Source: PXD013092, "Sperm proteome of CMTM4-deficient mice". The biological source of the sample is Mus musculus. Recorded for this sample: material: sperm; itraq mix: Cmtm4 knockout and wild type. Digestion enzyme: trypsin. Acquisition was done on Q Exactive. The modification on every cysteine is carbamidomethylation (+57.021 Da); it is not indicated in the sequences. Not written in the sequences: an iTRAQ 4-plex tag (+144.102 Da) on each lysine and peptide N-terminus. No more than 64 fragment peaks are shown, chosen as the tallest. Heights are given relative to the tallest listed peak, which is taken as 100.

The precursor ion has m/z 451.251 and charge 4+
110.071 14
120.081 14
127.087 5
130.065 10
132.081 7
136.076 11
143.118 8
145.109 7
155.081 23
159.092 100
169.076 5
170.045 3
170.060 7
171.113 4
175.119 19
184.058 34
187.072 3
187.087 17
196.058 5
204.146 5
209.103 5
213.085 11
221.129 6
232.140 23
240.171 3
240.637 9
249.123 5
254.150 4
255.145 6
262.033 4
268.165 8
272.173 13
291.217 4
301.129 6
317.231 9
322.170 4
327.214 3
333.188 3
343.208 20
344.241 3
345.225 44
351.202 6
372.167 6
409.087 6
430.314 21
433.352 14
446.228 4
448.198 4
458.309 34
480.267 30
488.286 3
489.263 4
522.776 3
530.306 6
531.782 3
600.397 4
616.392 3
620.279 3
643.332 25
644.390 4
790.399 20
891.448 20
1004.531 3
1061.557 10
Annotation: y1 +R (175.119), y2 +P (272.173), y3 +A (343.208), y4 +H (480.267), y4(2+) (240.637), y5 +Y (643.332), y5(2+) (322.170), y6 +F (790.399), y7 +T (891.448), y7(2+) (446.228), y8 +L (1004.531), y9 +G (1061.557), b1 +S (232.140), b2 +L (345.225), b3 +L (458.309), b4 +W (644.390), y2-17 (255.145), b2-18 (327.214), a1 (204.146), a2 (317.231), a3 (430.314), a4 (616.392), int. PG-28 (127.087), int. GL-28 (143.118), int. PG (155.081), int. GL (171.113), int. HA (209.103), int. TF-28 (221.129), int. TF (249.123), int. PGL (268.165), int. YH (301.129), int. YHA (372.167), int. FYH (448.198), immonium H (110.071), immonium F (120.081), immonium Y (136.076), immonium W (159.092), tag ion (145.109)
Peptide: SLLWPGLTFYHAPR (confident, 99%)
Monoisotopic mass: 1800.9797 Da | Intensity explained: 76% | Bonds covered: 13 of 13 | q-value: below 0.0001 | From protein: Radial spoke head protein 9 homolog (Rsph9, Q9D9V4) | Precursor neutral mass: 1800.975 Da | Order not fixed by the main ion series: none